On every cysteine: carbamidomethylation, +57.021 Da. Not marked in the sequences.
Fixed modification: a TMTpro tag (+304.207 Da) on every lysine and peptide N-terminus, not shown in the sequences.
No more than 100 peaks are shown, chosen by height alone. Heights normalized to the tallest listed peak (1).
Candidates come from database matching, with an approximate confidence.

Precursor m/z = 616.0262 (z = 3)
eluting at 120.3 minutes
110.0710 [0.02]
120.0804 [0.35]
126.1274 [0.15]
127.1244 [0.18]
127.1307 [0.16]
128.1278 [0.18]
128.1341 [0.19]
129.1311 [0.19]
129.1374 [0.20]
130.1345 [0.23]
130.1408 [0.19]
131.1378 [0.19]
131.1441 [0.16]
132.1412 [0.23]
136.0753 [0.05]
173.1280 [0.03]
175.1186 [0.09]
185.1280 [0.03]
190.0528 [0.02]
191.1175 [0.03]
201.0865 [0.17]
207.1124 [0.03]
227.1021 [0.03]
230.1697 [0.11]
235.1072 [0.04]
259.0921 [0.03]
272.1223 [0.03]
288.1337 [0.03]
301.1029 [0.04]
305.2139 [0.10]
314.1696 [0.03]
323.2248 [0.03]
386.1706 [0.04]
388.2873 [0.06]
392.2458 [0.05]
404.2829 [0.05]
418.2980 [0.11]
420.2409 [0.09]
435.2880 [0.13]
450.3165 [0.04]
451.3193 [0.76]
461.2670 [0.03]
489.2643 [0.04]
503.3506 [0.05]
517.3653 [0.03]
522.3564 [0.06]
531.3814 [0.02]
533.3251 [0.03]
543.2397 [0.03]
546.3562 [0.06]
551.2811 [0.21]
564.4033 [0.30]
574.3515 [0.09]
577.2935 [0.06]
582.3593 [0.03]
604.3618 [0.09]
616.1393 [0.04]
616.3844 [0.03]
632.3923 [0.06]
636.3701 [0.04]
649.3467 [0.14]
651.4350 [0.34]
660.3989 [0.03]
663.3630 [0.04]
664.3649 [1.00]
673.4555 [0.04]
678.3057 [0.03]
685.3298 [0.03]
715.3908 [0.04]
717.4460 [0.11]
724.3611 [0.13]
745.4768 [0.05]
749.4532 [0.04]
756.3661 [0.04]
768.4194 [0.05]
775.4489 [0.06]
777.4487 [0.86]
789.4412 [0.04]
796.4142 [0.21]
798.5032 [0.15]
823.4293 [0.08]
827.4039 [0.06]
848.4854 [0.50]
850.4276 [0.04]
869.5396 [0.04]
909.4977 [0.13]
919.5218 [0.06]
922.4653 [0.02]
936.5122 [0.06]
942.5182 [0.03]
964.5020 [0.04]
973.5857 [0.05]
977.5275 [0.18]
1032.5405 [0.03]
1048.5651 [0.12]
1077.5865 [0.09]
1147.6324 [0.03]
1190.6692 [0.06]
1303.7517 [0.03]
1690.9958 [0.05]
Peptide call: DMLLAEAFSLK 0.99
Mods: only the fixed ones | Elemental formula: C72[13C]14H142N14[15N]4O23S | Calculated monoisotopic mass: 1845.0567 Da | Precursor error: +0.0 ppm | Share of listed intensity explained: 68% | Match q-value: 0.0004 | Protein's organism: Mus musculus | Measured neutral mass: 1845.057 Da | Residues whose order the peaks leave open: none
Assignments: y1 451.32, y2 564.40, y3 651.44, y4 798.50, y5 869.54, b1 420.24, b2 551.28, b3 664.36, b4 777.45, b5 848.49, b6 977.53, b7 1048.57, a1 392.25, a3 636.37, a4 749.45, internal LA 185.13, internal AE 201.09, internal FS-CO 207.11, internal FS 235.11, internal AEA 272.12, internal LAE 314.17, F immonium 120.08, cleaved tag 305.21, tag reporter 126.13, tag reporter 127.12, tag reporter 127.13, tag reporter 128.13, tag reporter 128.13, tag reporter 129.13, tag reporter 129.14, tag reporter 130.13, tag reporter 130.14, tag reporter 131.14, tag reporter 131.14, tag reporter 132.14

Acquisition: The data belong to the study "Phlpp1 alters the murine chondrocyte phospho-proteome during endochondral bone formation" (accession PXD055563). Sample source (organism): Mus musculus. Recorded for this sample: material: chondrocytes; extract: total protein (unenriched); fraction: 01. Peptides were produced with trypsin as the protease. Run on Orbitrap Fusion Lumos.